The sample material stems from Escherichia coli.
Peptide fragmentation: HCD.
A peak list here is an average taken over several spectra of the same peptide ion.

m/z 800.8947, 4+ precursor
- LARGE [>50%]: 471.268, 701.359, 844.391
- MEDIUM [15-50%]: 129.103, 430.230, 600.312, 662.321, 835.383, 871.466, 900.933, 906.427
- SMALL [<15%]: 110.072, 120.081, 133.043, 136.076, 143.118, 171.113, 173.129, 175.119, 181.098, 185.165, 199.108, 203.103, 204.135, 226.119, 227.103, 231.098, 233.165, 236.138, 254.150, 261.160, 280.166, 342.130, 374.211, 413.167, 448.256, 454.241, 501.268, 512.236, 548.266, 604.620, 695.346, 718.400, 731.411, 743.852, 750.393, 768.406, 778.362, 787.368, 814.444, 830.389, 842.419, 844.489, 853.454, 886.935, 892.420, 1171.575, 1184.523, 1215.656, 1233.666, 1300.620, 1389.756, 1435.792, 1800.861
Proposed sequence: ASKPYLALNC(+57.02)ASIPEDAVESELFGHAPEGK
Estimated confidence: 90%
Calculated mass: 3199.5496 Da
Intensity explained: 25%
Cleavages seen: 10 of 29
Annotated peaks:
204.135,y2
430.230,y4
501.268,y5
695.346,y7
842.419,y8
1171.575,y11
1300.620,y12
906.427,y17++
604.620,y17+++
731.411,b7
844.489,b8
129.103,y1-H2O
342.130,PED internal
374.211,PYL internal
413.167,PEDA internal
512.236,PEDAV internal
110.072,imm H
120.081,imm F
133.043,imm C(cam)
136.076,imm Y